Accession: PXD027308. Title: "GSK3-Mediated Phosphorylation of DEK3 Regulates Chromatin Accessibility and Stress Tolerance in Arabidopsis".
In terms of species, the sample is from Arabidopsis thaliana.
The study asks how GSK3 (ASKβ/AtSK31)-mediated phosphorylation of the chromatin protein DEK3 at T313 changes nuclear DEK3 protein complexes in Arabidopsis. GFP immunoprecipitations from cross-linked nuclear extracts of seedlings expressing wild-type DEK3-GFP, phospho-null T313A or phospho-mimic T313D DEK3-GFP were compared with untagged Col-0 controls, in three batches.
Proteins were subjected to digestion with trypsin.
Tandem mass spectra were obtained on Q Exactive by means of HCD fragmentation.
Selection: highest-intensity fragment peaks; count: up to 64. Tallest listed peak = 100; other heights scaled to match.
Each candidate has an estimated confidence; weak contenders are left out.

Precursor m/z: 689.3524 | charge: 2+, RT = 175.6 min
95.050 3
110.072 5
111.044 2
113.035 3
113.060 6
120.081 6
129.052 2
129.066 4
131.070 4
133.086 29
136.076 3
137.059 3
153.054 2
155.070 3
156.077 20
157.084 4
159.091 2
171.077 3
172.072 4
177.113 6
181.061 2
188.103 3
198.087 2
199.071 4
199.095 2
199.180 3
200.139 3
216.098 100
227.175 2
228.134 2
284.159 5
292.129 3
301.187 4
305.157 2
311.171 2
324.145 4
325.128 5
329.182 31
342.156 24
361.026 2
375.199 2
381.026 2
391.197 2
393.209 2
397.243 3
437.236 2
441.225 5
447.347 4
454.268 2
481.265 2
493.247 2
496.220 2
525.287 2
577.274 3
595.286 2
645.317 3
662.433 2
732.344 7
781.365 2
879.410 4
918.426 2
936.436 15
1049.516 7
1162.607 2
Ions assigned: y1 +H at 156.077; y2 +W at 342.156; y3 +V at 441.225; y5 +GF at 645.317; y6 +S at 732.344; y7 +F at 879.410; y8 +G at 936.436; y9 +L at 1049.516; y10 +I at 1162.607; b2 +TN at 216.098; b3 +I at 329.182; y2-H2O at 324.145; y8-H2O at 918.426; b2-H2O at 198.087; b2-NH3 at 199.071; b3-H2O at 311.171; a2 at 188.103; a3 at 301.187; int(IL-CO) at 199.180; int(NI-CO) at 200.139; int(IL) at 227.175; int(NI) at 228.134; int(GFS) at 292.129; int(SGFV) at 391.197; imm(H) at 110.072; imm(F) at 120.081; imm(W) at 159.091
Best hit: TNILGFSGFVWH
Probability: 0.99
Modifications: none
Elemental formula: C67H92N16O16
Theoretical neutral mass: 1376.6877 Da
Bond coverage: 9 of 11
Observed mass: 1376.690 Da
Specificity: one end was not made by the enzyme
Stretches of unproven order: T1-N2, G8-F9